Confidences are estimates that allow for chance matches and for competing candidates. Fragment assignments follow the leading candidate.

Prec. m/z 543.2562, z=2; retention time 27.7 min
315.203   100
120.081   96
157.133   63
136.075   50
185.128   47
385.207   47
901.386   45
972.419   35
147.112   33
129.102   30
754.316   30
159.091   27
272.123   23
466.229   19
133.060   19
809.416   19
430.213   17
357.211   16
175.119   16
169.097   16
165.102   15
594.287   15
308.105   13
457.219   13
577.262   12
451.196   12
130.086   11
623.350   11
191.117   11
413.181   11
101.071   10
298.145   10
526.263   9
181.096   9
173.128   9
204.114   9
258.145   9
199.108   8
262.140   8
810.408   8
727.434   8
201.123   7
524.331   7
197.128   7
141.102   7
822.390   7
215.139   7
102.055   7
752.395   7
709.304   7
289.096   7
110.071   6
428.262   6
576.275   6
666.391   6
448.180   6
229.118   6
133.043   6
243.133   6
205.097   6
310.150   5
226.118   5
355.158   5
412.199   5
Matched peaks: 147.112 y1 +K, 262.140 y2 +D, 466.229 y4 +GF, 594.287 y5 +Q, 754.316 y6 +C[Carbamidomethyl], 901.386 y7 +F, 451.196 y7²⁺, 972.419 y8 +A, 185.128 b2 +IA, 129.102 y1-H2O, 130.086 y1-NH3, 576.275 y5-H2O, 577.262 y5-NH3, 157.133 a2, 448.180 internal QGFD, 101.071 immonium Q, 120.081 immonium F, 133.043 immonium C(cam)
Proposed peptide: IAFC[Carbamidomethyl]QGFDK, 99%
Modified residues: carbamidomethylation on C4
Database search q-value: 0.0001
Neutral mass: 1084.498 Da
Residues the ladder does not order: G6-F7

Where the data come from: In terms of species, the sample is from Homo sapiens. Experimental condition: strain: HEK293T; material: cell lysate; extract: anti-FLAG immunoprecipitate, 3×FLAG peptide eluate; time: 48 h after transfection. Cleavage enzyme: trypsin. MS2 spectra: HCD, acquired on Q Exactive HF.